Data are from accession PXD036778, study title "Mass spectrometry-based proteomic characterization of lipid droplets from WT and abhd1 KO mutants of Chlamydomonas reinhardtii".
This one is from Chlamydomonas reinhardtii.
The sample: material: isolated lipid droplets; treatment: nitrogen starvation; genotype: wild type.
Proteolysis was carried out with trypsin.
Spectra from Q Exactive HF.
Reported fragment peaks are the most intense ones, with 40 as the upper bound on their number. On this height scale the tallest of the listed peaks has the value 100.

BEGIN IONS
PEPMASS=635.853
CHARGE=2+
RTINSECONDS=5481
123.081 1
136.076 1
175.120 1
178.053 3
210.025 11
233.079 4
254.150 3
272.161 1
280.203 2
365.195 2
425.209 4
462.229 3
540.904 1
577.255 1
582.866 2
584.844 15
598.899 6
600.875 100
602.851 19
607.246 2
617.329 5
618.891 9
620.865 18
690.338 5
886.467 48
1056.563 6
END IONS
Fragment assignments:
y1 +R	175.120
y4 +TEG	462.229
y5 +D	577.255
y6 +L	690.338
y8 +PV	886.467
y10 +GL	1056.563
b3 +ITG	272.161
b3-H2O	254.150
Candidate: ITGLPVLDTEGR
Estimated confidence: almost certain, 99%
Monoisotopic mass: 1269.6929 Da | Bonds covered: 7 of 11 | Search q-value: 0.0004 | Taxon: Chlamydomonas reinhardtii | Measured neutral mass: 1269.691 Da | Order not fixed by the main ion series: I1-T2, P5-V6, T9-G11